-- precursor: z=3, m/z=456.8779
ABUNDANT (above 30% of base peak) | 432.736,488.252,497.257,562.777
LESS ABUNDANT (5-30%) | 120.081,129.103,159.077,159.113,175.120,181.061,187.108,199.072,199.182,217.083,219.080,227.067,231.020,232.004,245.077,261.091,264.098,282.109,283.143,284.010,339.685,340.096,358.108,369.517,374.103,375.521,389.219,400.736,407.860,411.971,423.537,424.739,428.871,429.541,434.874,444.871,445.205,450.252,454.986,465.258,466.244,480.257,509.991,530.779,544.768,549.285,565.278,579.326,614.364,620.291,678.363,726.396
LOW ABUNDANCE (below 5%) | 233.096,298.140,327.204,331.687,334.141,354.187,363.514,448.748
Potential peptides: {"EDMESVLDKM[Oxidation]R": "99%"}
Formula: C54H93N15O22S2
Monoisotopic mass: 1367.6061 Da
Precursor mass error: +4.2 ppm
Intensity explained: 63%
From protein: Signal recognition particle receptor subunit alpha (SRPRA, P08240)
Protein's organism: Homo sapiens
Observed mass: 1367.612 Da
Ions assigned: 175.12 is y1 | 450.25 is y3 | 565.28 is y4 | 283.14 is y4++ | 678.36 is y5 | 339.69 is y5++ | 389.22 is y6++ | 432.74 is y7++ | 497.26 is y8++ | 562.78 is y9++ | 375.52 is y9+++ | 620.29 is y10++ | 245.08 is b2 | 614.36 is y5-CH4SO | 400.74 is y7-CH4SO++ | 465.26 is y8-CH4SO++ | 488.25 is y8-H2O++ | 530.78 is y9-CH4SO++ | 227.07 is b2-H2O | 358.11 is b3-H2O | 217.08 is a2 | 159.11 is SV-CO internal | 187.11 is SV internal | 233.10 is ME-CO internal | 261.09 is ME internal

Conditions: Material from Homo sapiens was analysed. Digestion enzyme: trypsin. Fragmentation used: HCD.